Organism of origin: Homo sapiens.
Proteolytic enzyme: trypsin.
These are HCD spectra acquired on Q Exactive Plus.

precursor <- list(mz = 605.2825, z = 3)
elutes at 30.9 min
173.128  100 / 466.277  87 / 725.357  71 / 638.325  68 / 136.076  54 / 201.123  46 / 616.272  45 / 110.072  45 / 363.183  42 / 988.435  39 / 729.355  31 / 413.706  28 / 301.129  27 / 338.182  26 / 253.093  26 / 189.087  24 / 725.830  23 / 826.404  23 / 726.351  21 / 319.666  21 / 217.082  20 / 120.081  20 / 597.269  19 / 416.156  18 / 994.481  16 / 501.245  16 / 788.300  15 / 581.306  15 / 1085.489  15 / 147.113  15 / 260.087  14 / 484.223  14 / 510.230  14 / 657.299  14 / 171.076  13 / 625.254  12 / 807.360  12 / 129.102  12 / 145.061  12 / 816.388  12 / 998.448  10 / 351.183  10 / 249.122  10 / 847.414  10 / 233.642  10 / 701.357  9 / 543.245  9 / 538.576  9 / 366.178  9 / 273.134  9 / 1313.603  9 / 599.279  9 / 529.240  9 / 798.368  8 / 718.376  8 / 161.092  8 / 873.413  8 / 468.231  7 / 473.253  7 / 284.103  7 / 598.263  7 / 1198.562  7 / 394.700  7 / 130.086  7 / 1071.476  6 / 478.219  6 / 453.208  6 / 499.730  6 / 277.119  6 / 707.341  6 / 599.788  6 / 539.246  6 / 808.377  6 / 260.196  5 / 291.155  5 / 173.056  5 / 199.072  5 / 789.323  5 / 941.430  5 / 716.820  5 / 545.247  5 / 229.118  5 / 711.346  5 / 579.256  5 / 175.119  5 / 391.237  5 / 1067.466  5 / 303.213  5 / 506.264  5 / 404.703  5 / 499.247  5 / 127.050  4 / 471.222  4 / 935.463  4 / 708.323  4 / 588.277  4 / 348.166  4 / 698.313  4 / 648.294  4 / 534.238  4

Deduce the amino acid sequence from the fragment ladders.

The neutral mass calculated from the precursor m/z 605.2825 and charge 3+ is 1812.826 Da.

y series, reading in from the C-terminus, initial value water plus a proton (19.018):
y1 147.113: +128.095 = K
y2 303.213: +156.100 = R
y3 466.277: +163.064 = Y
y4 581.306: +115.029 = D
y5 638.325: +57.019 = G
y6 725.357: +87.032 = S
y7 826.404: +101.047 = T
y8 941.430: +115.026 = D
y9 998.448: +57.018 = G
y10 1085.489: +87.041 = S
y11 1198.562: +113.073 = L/I
y12 1313.603: +115.041 = D
From the final y ion to the whole peptide (MH+): 500.23 = an unread stretch

b fragments, read from the N-terminus, starting with one proton (1.007):
b2 201.123: +200.116 = a mass that would fit L/I + S, or T + V
b4 501.245: +300.122 = a mass that would fit H + Y, or N + W
b5 616.272: +115.027 = D
b6 729.355: +113.083 = L/I
b7 816.388: +87.033 = S
b8 873.413: +57.025 = G
b9 988.435: +115.022 = D

Together the steps give {200.116}{300.122}DLSGDTSGDYRK, with each open stretch written as its mass. L is written for L/I.

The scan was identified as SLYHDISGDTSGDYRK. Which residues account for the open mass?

200.116 = SL (calculated 200.116)
300.122 = YH (calculated 300.122)
The whole peptide comes to 1812.828 Da, against 1812.826 measured.

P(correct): 0.99
Peak labels: 110.072 [imm. H], 127.050 [internal SG-H2O], 129.102 [y1-H2O], 130.086 [y1-NH3], 136.076 [imm. Y], 145.061 [internal SG], 147.113 [y1], 161.092 [internal TS-CO], 171.076 [internal TS-H2O], 173.056 [internal GD], 173.128 [a2], 189.087 [internal TS], 199.072 [internal DT-H2O], 201.123 [b2], 217.082 [internal DT], 229.118 [internal DI], 233.642 [y3++], 253.093 [internal HD], 260.087 [internal SGD], 273.134 [internal YH-CO], 291.155 [y4++], 301.129 [internal YH], 303.213 [y2], 319.666 [y5++], 363.183 [y6++], 366.178 [internal HDI], 404.703 [y7-H2O++], 413.706 [y7++], 416.156 [internal YHD], 453.208 [internal HDIS], 466.277 [y3], 471.222 [y8++], 473.253 [a4], 484.223 [y13+++], 499.730 [y9++], 501.245 [b4], 529.240 [internal LYHD], 534.238 [y10-H2O++], 538.576 [y14+++], 543.245 [y10++], 545.247 [b10++], 581.306 [y4], 588.277 [a5], 598.263 [b5-H2O], 599.279 [p-H2O+++], 599.788 [y11++], 616.272 [b5], 638.325 [y5], 648.294 [y12-H2O++], 657.299 [y12++], 701.357 [a6], 707.341 [y6-H2O], 708.323 [y6-NH3], 711.346 [b6-H2O], 716.820 [y13-H2O++], 725.357 [y6], 725.830 [y13++], 729.355 [b6], 807.360 [y14++], 816.388 [b7], 826.404 [y7], 873.413 [b8], 941.430 [y8], 988.435 [b9], 998.448 [y9], 1067.466 [y10-H2O], 1071.476 [b10-H2O], 1085.489 [y10], 1198.562 [y11], 1313.603 [y12]